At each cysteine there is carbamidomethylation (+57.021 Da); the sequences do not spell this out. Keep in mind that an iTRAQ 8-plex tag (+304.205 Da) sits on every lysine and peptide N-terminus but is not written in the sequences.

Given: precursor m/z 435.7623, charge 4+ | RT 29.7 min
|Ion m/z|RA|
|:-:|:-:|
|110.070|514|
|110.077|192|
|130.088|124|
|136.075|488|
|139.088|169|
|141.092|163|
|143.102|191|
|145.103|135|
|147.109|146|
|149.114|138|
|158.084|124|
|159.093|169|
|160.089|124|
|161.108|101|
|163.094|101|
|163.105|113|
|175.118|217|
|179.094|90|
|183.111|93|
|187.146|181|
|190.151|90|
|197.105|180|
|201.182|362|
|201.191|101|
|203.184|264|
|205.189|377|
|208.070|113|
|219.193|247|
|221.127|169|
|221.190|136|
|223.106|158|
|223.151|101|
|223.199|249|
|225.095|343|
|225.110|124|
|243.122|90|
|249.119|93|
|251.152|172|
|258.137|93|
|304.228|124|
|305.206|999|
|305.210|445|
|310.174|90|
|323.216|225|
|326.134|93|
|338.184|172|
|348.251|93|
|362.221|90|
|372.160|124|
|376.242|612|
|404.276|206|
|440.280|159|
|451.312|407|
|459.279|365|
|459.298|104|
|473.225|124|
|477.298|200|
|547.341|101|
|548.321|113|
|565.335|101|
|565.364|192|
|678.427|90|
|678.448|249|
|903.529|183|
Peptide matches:
1) ATLTFSHLNK - 90%
Modifications: only the fixed ones
Cleavages seen: 4 of 9
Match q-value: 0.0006
From protein: Myomesin 1 (MYOM1, A0ABI7WGJ8)
Residues: 474-483
Taxon: Felis catus
Measured neutral mass: 1739.020 Da
Stretches of unproven order: A1-T2, L3-H7
Annotated peaks:
ion	m/z
Imm-H	110.070
tag ion	305.210
a1	348.251
y1	451.312
b2-H2O	459.279
b2	477.298
y2	565.364
y3	678.448

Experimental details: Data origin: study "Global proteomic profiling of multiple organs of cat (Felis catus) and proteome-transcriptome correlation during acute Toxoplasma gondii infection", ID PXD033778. The sample material stems from Felis catus. Experimental condition: time: 7 days post-infection. The protease here was trypsin. Source instrument: TripleTOF 5600.